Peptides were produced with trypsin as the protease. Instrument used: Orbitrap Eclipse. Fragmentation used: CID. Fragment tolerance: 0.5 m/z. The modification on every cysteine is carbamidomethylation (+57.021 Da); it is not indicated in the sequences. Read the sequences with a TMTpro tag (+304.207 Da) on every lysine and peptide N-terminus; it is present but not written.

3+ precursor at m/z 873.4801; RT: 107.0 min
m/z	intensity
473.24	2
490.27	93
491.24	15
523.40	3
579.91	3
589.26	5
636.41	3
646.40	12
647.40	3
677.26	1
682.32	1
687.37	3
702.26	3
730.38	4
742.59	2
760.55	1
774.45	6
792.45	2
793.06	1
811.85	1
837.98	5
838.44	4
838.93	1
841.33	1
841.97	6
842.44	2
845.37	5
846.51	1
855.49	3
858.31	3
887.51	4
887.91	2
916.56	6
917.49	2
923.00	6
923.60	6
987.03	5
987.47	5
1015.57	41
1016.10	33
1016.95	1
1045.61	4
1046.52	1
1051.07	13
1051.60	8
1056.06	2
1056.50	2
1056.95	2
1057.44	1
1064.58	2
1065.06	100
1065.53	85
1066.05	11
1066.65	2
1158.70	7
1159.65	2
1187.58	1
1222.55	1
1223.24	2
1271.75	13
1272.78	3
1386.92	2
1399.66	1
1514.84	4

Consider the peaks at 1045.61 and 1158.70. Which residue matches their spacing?
The spacing comes out at 113.09. That corresponds to leucine or isoleucine (L/I), residue mass 113.08.

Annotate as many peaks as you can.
{"y_4": 490.27, "y_5 +V": 589.26, "y_6 +G": 646.40, "y_7 +Q": 774.45, "y_8 +A": 845.37, "b_4": 730.38, "b_6 +SV": 916.56, "b_7 +E": 1045.61, "b_8 +I": 1158.70, "b_9 +I": 1271.75, "b_11 +DQ": 1514.84, "b_12++ +C": 837.98, "b_13++ +V": 887.51, "b_14++ +A": 923.00, "b_15++ +Q": 987.03, "b_16++ +G": 1015.57, "b_17++ +V": 1065.06, "y_4 M+1": 491.24, "y_6 M+1": 647.40, "y_8 M+1": 846.51, "b_6 M+1": 917.49, "b_7 M+1": 1046.52, "b_8 M+1": 1159.65, "b_9 M+1": 1272.78}

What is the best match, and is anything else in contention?
#1 LAQISVEIIDQCVAQGVPFAR, secure